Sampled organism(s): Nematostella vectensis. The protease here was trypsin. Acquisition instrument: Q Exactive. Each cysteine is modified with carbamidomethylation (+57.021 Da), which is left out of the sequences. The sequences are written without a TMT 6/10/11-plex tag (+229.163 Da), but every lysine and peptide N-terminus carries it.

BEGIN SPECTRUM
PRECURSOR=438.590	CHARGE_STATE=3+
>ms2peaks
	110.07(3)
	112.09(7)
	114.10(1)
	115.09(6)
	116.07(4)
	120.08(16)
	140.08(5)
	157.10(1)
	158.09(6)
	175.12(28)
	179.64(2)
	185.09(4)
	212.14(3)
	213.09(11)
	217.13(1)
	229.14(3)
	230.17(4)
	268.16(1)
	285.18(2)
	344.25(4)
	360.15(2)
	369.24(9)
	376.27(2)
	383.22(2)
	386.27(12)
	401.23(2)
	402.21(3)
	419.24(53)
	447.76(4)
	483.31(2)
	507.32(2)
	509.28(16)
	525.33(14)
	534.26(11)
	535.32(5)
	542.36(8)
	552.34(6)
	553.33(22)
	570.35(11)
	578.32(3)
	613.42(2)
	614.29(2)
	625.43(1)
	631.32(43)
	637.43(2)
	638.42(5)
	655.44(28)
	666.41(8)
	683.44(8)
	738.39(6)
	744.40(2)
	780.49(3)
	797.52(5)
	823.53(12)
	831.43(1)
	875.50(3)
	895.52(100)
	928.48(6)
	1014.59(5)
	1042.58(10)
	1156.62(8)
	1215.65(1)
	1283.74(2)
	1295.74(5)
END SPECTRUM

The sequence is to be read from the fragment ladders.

Precursor record: m/z 438.590 | charge 3+ | neutral mass 1312.748 Da.

From a start of water plus a proton (19.018), the y ions read from the C-terminal end:
y1 175.12: +156.10 = R
y3 419.24: +244.12 = a mass that would fit F + P, or L/I + M
y4 534.26: +115.02 = D
y5 631.32: +97.06 = P
y6 744.40: +113.08 = L/I
y7 831.43: +87.03 = S
y8 928.48: +97.05 = P
Beyond the last y ion, up to the whole peptide (MH+): 385.28 = R with the terminal +229.16

b ions read from the N-terminal end; the starting point is a proton (1.007):
b1 386.27: +385.26 = R with the terminal +229.16
b3 570.35: +184.08 = a mass that would fit P + S
b4 683.44: +113.09 = L/I
b5 780.49: +97.05 = P
b6 895.52: +115.03 = D
b7 1042.58: +147.06 = F
Taking water and the last b ion from MH+ leaves 253.16 = a mass that would fit P + R

Between the cleavages of b 1042.58 and y 175.12, by the precursor mass: 97.06 = P

The matched peptide reads RPSLPDFPR and has a calculated mass of 1312.745 Da. The steps do not tell L from I, so the letters chosen there are not shown by the ladders.

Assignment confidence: confident, 99%
Assignments: 895.52 b6 | 419.24 y3 | 631.32 y5 | 655.44 a4 | 175.12 y1 | 553.33 b3-NH3 | 120.08 F immonium | 386.27 b1 | 534.26 y4 | 570.35 b3 | 213.09 internal-PD | 1042.58 b7 | 666.41 b4-NH3 | 683.44 b4 | 542.36 a3 | 112.09 R-NH3 immonium | 158.09 y1-NH3 | 928.48 y8 | 552.34 b3-H2O | 1014.59 a7 | 185.09 internal-PS | 230.17 tag ion | 402.21 y3-NH3 | 780.49 b5 | 360.15 internal-PDF | 744.40 y6 | 614.29 y5-NH3 | 401.23 y3-H2O | 157.10 internal-PS-CO | 831.43 y7